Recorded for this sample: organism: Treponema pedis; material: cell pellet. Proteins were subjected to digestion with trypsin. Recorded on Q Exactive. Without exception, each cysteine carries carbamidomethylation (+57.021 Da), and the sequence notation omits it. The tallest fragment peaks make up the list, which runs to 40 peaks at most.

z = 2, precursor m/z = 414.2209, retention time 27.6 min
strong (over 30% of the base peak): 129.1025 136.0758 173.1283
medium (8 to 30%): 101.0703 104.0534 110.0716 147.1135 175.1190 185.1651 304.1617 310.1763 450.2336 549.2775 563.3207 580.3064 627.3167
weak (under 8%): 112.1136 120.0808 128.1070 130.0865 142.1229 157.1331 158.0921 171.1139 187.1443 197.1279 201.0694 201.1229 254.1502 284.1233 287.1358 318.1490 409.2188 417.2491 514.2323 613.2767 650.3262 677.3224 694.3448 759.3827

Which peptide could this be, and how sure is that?
* TVLGM[Oxidation]YK (confidence 98%)

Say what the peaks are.
104.0534 Imm-M; 129.1025 y1-H2O; 130.0865 y1-NH3; 136.0758 Imm-Y; 147.1135 y1; 171.1139 int LG; 173.1283 a2; 201.1229 b2; 310.1763 y2; 318.1490 int LGM[Oxidation]; 450.2336 y4-CH4SO; 514.2323 y4; 563.3207 y5-CH4SO; 627.3167 y5

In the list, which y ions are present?
y1, y2, y4 and y5.

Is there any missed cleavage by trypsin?
None present.

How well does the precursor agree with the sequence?
A theoretical m/z of 414.2202 puts the error at +1.7 ppm.